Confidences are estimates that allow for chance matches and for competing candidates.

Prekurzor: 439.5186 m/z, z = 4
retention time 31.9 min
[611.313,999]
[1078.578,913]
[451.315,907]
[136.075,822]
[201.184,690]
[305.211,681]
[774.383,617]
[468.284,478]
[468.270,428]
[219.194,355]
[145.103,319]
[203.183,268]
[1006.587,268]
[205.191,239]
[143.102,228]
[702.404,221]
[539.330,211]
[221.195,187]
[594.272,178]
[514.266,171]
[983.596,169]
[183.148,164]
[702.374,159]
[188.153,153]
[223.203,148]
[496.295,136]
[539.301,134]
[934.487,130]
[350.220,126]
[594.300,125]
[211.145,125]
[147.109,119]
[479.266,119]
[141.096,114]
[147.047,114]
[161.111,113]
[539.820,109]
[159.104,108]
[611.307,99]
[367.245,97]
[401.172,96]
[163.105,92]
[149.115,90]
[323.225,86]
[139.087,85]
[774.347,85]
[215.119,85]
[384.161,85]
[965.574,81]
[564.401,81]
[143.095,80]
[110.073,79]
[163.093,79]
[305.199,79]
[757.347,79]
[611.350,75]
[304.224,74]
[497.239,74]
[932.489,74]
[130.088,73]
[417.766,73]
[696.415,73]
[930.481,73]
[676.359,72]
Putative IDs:
1. (itraq8)-YPIREDLLK(itraq8) (prob. 0.99)
Explained intensity: 38%
Source protein: deoxyribose-phosphate aldolase (DERA, A0ABI7Z4I7)
Protein positions: 163-171
Measured neutral mass: 1754.045 Da
Explained peaks: 136.075 imm(Y), 305.211 cleaved tag, 367.245 int. PIR, 417.766 b4++, 451.315 y1, 468.270 b1, 539.330 y6++, 564.401 y2, 611.313 int. PIRED, 1078.578 b6

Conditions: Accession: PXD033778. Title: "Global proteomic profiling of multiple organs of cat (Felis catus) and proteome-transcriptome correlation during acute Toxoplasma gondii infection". Species of origin: Felis catus. Sample details: time: 7 days post-infection. The digest was prepared with trypsin. The experiment used TripleTOF 5600 as its mass spectrometer.